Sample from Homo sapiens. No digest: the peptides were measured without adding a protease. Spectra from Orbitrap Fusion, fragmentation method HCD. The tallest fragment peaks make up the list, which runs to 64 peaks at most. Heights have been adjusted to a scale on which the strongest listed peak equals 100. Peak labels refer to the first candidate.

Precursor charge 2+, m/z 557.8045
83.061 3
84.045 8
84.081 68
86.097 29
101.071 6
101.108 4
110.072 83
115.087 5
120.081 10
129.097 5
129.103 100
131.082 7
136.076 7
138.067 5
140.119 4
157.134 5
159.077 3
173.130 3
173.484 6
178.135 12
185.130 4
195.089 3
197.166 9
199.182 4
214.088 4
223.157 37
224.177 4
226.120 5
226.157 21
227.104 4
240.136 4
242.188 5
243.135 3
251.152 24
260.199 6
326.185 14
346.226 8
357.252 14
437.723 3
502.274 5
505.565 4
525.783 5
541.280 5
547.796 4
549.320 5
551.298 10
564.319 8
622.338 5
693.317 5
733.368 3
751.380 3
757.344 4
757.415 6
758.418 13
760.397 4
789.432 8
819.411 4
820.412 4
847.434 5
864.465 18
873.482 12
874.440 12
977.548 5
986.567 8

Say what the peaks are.
y3 +HGL: 326.185
y5 +PQ: 551.298
y6 +A: 622.338
y7 +E: 751.380
y8 +L: 864.465
y9 +I: 977.548
b2 +HI: 251.152
b5 +LEA: 564.319
b7 +PQ: 789.432
y7-H2O: 733.368
y8-NH3: 847.434
b3-H2O: 346.226
a2: 223.157
imm. E-H2O: 84.045
imm. L/I: 86.097
imm. Q: 101.071
imm. H: 110.072

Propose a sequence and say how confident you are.
HILEAPQHGL (secure)

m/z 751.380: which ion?
The peak at m/z 751.380 comes from y7, that is, the last 7 residues (EAPQHGL), charge 1+.

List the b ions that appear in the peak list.
b2, b5 and b7.